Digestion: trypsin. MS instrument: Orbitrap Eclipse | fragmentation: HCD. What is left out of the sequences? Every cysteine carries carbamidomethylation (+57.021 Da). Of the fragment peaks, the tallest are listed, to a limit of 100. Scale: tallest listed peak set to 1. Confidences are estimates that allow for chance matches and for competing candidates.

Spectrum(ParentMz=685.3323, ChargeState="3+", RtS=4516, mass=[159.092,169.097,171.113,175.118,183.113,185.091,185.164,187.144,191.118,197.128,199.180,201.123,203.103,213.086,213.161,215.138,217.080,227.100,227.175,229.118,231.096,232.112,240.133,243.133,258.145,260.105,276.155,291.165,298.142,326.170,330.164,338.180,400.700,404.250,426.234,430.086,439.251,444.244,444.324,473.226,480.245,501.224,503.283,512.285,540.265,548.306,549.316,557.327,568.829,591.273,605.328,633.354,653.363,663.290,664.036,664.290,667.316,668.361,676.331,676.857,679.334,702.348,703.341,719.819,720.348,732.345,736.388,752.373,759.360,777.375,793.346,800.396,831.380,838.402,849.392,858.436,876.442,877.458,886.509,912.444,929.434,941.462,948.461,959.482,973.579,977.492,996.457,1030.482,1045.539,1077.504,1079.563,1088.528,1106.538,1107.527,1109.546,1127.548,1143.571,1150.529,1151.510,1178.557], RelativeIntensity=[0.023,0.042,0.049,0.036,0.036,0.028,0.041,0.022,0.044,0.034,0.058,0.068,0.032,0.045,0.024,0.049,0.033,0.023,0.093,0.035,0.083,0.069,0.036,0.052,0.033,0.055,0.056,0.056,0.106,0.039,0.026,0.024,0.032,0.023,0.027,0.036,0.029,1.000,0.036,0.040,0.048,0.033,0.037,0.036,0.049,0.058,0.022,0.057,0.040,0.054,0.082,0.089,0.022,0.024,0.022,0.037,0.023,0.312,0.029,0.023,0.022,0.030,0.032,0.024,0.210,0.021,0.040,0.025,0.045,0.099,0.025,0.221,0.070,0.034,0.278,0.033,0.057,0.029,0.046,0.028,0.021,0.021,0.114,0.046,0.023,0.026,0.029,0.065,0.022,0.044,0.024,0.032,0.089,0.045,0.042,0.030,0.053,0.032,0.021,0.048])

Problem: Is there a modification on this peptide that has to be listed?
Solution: Yes, the peptide has deamidation on N13.

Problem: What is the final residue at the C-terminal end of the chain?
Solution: K, that is, lysine.

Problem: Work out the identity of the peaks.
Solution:
- 291.165: y3
- 404.250: y4
- 548.306: y6
- 605.328: y7
- 720.348: y8
- 849.392: y9
- 948.461: y10
- 1077.504: y11
- 1178.557: y12
- 258.145: b2
- 501.224: b5
- 664.290: b6
- 777.375: b7
- 876.442: b8
- 977.492: b9
- 1106.538: b10
- 702.348: y8-H2O
- 831.380: y9-H2O
- 240.133: b2-H2O
- 298.142: b3-NH3
- 185.091: b4-NH3++
- 759.360: b7-H2O
- 858.436: b8-H2O
- 959.482: b9-H2O
- 480.245: b9-H2O++
- 1088.528: b10-H2O
- 679.334: p-H2O+++
- 330.164: internal VTE

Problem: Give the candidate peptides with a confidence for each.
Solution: EKGADYLVTEVEN(+0.98)GGSLGSK (high)

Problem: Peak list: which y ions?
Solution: y3, y4, y6, y7, y8, y9, y10, y11 and y12.

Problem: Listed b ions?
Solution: b2, b5, b6, b7, b8, b9 and b10.

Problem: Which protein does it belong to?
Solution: Pyruvate kinase (H671_4g13041, A0A098KXC0), residues 293 to 312 (other genes whose proteins hold it: 2).

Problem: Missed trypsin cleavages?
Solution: 1 (after K2).